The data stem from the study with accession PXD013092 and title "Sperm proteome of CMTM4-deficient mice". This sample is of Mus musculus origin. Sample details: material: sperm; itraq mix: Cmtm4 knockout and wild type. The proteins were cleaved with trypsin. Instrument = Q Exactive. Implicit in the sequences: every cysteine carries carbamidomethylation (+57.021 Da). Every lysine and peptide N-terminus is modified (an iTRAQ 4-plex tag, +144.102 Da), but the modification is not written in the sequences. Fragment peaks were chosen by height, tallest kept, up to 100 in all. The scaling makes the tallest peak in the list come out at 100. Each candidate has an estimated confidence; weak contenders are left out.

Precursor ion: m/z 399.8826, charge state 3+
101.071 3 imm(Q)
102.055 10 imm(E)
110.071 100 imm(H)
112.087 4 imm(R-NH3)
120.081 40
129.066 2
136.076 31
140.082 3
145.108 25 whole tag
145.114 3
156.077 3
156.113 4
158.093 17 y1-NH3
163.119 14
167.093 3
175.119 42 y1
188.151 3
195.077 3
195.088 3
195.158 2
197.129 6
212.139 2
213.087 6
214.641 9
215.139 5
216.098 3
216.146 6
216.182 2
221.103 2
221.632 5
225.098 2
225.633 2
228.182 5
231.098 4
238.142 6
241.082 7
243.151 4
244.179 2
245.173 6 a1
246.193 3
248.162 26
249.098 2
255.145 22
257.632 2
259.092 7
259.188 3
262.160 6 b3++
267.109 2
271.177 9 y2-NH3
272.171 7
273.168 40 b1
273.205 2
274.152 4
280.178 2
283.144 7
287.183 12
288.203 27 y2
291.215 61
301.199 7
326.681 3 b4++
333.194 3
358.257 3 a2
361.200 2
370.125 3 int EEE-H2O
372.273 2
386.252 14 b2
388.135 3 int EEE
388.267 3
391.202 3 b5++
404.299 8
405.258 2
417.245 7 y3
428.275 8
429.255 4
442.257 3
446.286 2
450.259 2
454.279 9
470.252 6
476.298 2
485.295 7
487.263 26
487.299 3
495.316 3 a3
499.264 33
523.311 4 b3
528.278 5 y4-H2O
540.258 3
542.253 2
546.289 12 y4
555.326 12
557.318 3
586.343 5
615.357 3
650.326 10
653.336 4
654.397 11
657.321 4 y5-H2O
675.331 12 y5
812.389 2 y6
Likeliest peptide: QIHEEEIR
Match confidence: very strong, 99%
Modified residues: only the fixed ones | Calculated mass: 1196.6271 Da | Error: -1.0 ppm | Share of listed intensity explained: 40% | Bond coverage: 7 of 7 | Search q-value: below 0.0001 | From protein: Keratin, type II cytoskeletal 8 (Krt8, P11679) | Location: 232-239 | Species: Mus musculus